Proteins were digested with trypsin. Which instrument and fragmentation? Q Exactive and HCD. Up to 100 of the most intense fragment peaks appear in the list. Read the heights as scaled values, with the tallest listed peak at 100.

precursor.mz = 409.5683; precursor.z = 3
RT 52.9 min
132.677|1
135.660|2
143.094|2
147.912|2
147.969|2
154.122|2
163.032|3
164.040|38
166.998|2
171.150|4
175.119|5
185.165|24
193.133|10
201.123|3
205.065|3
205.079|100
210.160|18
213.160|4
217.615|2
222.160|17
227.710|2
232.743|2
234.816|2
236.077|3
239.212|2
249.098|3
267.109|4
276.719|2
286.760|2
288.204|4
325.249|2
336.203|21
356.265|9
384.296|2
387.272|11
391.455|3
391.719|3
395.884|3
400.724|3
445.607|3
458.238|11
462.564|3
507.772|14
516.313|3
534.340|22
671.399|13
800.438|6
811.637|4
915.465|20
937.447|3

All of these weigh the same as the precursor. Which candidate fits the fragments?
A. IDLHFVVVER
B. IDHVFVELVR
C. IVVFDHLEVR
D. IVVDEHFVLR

IVVDEHFVLR, choice D. Ion types: b and y; matched: 1 for A, 3 for B, 6 for C and 12 for D.

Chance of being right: 99%
Annotated peaks:
185.165	a2+
534.340	y4+
336.203	y5++
915.465	y7+
507.772	y8++
671.399	y5+
458.238	y7++
387.272	y3+
800.438	y6+
175.119	y1+
288.204	y2+
213.160	b2+
400.724	y6++
391.719	y6-H2O++